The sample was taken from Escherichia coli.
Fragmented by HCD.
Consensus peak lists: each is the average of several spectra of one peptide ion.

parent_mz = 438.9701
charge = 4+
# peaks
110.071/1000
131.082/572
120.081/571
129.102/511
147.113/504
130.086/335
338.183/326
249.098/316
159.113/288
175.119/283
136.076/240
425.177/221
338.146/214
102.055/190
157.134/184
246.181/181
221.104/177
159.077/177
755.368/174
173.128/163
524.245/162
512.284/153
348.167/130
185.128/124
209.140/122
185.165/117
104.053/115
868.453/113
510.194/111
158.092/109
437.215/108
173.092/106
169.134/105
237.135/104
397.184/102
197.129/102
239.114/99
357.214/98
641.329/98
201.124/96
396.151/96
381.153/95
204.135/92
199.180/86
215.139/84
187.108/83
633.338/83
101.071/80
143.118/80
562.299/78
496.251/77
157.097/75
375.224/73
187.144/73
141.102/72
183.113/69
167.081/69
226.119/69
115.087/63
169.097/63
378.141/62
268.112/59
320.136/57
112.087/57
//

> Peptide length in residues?
Number of residues: 15.

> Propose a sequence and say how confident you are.
SAEHVLTM[+15.9949]LNEHEVK [99%]

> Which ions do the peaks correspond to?
y1	147.113
y2	246.181
y3	375.224
y4	512.284
y5	641.329
y6	755.368
y7	868.453
b2	159.077
b4	425.177
b5	524.245
y1-H2O	129.102
y1-NH3	130.086
y3-H2O	357.214
a2	131.082
a4	397.184
a5	496.251
internal-AEH-H2O	320.136
internal-AEH	338.146
internal-EHE-H2O	378.141
internal-NEH	381.153
internal-EHE	396.151
internal-AEHV	437.215
internal-NEHE	510.194
immonium E	102.055
immonium M	104.053
immonium H	110.071

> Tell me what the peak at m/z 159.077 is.
The annotation at m/z 159.077 is b2, which stands for the first 2 residues (SA), charge 1+.

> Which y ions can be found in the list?
y1, y2, y3, y4, y5, y6 and y7.

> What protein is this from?
Glutamine synthetase (glnA, P0A9C5), residues 2 to 16.

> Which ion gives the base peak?
The peak at m/z 110.071 is immonium H: the immonium ion of histidine.